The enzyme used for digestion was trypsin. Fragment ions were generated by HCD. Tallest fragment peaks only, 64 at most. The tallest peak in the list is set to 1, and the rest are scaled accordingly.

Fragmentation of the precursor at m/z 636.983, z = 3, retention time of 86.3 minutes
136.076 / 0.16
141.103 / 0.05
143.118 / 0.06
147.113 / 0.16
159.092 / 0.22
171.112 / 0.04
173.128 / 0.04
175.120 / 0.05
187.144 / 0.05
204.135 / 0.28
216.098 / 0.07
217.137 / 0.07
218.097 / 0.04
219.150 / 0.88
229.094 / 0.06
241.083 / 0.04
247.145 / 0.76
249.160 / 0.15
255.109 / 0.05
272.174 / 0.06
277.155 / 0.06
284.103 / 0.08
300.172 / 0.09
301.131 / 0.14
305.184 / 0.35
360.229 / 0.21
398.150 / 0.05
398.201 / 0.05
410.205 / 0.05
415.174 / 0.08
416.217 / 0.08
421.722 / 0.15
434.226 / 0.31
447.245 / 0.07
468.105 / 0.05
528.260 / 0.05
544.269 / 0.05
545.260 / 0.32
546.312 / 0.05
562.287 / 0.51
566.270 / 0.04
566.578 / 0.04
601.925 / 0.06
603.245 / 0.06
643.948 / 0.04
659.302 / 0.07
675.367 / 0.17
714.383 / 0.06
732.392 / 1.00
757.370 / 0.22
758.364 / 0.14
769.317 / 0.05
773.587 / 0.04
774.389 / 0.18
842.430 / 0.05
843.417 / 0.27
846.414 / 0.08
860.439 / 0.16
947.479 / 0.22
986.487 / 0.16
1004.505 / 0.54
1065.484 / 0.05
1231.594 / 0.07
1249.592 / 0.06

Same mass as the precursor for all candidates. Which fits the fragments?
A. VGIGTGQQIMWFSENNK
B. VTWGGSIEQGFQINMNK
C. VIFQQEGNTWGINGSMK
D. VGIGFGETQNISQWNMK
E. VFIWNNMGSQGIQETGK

Final answer: E, VFIWNNMGSQGIQETGK. The b and y ions that match come to 1 for A, 1 for B, 2 for C, 2 for D and 15 for E.

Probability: 99%
Marked peaks: 147.113 [y1], 204.135 [y2], 305.184 [y3], 434.226 [y4], 562.287 [y5], 675.367 [y6], 732.392 [y7], 860.439 [y8], 947.479 [y9], 1004.505 [y10], 1249.592 [y12], 247.145 [b2], 360.229 [b3], 546.312 [b4], 774.389 [b6], 416.217 [y4-18], 544.269 [y5-18], 545.260 [y5-17], 714.383 [y7-18], 842.430 [y8-18], 843.417 [y8-17], 421.722 [y8-18^2], 986.487 [y10-18], 1231.594 [y12-18], 757.370 [b6-17], 219.150 [a2], 143.118 [int. GI-28], 171.112 [int. GI], 216.098 [int. SQ], 229.094 [int. NN], 272.174 [int. IW-28], 300.172 [int. IW], 301.131 [int. WN], 415.174 [int. WNN], 528.260 [int. IWNN], 159.092 [immonium W]